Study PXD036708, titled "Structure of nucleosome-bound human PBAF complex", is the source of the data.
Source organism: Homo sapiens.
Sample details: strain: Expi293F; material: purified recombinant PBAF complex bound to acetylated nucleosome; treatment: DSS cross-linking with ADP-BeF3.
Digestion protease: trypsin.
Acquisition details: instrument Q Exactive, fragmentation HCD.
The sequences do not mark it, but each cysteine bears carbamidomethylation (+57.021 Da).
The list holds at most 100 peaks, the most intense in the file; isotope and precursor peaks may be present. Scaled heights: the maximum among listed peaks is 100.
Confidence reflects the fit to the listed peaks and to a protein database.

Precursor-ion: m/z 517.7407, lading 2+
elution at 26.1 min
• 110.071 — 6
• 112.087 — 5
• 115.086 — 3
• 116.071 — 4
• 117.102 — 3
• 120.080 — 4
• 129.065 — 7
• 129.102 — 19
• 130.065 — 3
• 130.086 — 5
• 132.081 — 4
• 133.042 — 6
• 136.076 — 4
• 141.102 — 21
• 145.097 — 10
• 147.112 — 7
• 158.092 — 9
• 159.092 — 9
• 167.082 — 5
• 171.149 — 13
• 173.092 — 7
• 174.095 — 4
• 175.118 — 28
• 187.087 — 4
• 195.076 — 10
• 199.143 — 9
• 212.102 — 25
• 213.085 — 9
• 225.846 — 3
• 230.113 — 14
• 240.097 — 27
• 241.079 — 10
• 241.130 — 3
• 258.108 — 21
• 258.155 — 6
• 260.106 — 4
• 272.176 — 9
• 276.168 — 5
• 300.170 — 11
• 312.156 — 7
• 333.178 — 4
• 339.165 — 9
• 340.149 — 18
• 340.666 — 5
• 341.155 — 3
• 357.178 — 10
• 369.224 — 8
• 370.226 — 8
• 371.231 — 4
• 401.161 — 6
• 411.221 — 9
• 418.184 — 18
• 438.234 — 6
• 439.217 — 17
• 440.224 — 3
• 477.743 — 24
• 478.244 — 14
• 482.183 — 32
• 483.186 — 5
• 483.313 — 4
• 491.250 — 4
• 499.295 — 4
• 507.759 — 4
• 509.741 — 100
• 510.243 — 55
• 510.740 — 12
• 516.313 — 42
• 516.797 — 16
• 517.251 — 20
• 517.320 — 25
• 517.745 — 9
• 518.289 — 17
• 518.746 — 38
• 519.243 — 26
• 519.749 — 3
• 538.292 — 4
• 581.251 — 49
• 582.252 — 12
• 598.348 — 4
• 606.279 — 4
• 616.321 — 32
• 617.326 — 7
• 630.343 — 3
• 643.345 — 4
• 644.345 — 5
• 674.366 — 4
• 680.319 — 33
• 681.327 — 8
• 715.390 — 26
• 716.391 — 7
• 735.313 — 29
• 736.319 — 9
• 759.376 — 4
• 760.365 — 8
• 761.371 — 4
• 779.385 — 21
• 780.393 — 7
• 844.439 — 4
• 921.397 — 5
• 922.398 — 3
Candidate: LWEDSAGEK, probability 90%
Elemental formula: C45H67N11O17
Theoretical neutral mass: 1033.4716 Da
Explained intensity: 10%
Bond coverage: 6 of 8
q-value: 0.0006
Protein match: Protein polybromo-1 (PBRM1, Q86U86)
Position in protein: 983-991
Species: Homo sapiens
Peak annotations: y1-H2O (129.102), y1-NH3 (130.086), y1 (147.112), immonium W (159.092), a2 (272.176), b2 (300.170), y3 (333.178), y5 (491.250), parent++ (517.745), y6 (606.279), y7 (735.313), y7 13C (736.319), y8 (921.397), y8 13C (922.398)